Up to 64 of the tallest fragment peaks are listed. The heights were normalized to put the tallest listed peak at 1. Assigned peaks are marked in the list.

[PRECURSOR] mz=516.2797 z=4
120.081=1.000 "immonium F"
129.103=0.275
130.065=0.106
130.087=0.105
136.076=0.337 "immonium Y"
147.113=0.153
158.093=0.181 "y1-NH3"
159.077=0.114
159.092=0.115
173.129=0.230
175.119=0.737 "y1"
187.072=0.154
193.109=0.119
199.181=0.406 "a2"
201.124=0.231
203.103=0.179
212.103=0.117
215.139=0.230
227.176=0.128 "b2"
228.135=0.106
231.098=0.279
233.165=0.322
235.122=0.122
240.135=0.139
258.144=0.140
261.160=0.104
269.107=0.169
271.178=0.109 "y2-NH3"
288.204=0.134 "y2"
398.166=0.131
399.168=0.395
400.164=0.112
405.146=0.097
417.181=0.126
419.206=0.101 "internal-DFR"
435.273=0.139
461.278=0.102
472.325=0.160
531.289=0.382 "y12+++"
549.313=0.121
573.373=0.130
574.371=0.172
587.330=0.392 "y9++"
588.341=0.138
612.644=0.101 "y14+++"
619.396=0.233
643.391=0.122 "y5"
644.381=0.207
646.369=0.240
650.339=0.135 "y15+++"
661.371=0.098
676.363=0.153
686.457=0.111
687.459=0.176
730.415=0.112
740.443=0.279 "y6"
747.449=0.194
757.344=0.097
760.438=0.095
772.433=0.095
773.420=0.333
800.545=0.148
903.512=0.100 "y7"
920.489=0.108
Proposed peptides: {"LLEDFRN[Deamidated]NRYPNLQLR": "90%", "LLEDFRNNRYPNLQLR as its M+1 isotope": "5%"}
A deamidated peptide is hard to tell from a heavier isotope of the unmodified one.
Formula: C91H144N28O27 | Calculated mass: 2061.0756 Da | Precursor error: +6.8 ppm | Share of listed intensity explained: 38% | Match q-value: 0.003 | Protein match: Pumilio homolog 1 (PUM1, Q14671) | Location: 832-847 | Residues whose order the peaks leave open: E3-D4, F5-N7, N8-R9, N12-Q14

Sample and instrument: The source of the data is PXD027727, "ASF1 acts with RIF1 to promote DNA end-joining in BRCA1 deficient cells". This sample is of Homo sapiens origin. Recorded for this sample: strain: HEK293T; material: cells; genotype: overexpression of SFB-tagged ASF1A; treatment: bait: SFB-ASF1A; extract: tandem affinity purification. The digestion used trypsin. Instrument: Q Exactive HF; fragmentation: HCD.